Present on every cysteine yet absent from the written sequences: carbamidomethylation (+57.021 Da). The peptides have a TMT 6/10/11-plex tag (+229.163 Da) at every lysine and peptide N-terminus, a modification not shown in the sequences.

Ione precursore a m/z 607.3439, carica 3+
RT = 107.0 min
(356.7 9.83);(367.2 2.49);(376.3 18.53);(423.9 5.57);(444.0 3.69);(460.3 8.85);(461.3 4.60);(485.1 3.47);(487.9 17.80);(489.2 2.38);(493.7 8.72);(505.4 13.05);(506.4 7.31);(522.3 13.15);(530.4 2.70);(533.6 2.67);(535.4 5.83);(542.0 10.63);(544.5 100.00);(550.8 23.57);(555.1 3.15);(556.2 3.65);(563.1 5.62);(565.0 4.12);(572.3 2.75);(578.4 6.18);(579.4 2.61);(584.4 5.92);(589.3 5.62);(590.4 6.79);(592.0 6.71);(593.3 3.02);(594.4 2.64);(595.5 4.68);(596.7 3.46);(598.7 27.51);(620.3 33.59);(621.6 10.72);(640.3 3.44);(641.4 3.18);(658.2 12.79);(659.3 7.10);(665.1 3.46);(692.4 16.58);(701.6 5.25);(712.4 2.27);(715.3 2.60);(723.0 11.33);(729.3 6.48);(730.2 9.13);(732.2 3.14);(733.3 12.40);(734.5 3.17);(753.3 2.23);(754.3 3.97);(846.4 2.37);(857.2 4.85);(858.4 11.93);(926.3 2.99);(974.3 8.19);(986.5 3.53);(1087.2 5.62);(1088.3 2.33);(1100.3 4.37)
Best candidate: LYPEGGQLLDEK (very strong)
Chemical formula: C77[13C]8H136N16[15N]2O25 | Theoretical neutral mass: 1819.0133 Da | Matched intensity: 41% | Backbone bonds with an ion: 4 of 11 | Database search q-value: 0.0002 | Protein match: Sestrin-2 (SESN2, P58004) | Position in protein: 355-366 | Neutral mass: 1819.010 Da | Order taken from the database: L1-L8
Peak assignments: y1 (376.3), y2 (505.4), y3 (620.3), y4 (733.3), b8^2 (544.5), b11^2 (723.0), y6^2 or b7^2 (487.9), b10^2 or y10^2 (658.2), b7 or y6 (974.3), y4 isotope (734.5)

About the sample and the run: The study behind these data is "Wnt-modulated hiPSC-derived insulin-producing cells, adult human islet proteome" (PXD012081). Origin (species): Homo sapiens. The sample: run type: fraction series; material: hiPSC-derived pancreatic endocrine cells and adult pancreatic islets (mixed in TMT pool); extract: basic pH reversed-phase peptide fraction. For digestion, trypsin was used. Fragmentation: CID; instrument: Orbitrap Fusion. MS2 resolution: low (0.5 m/z tolerance).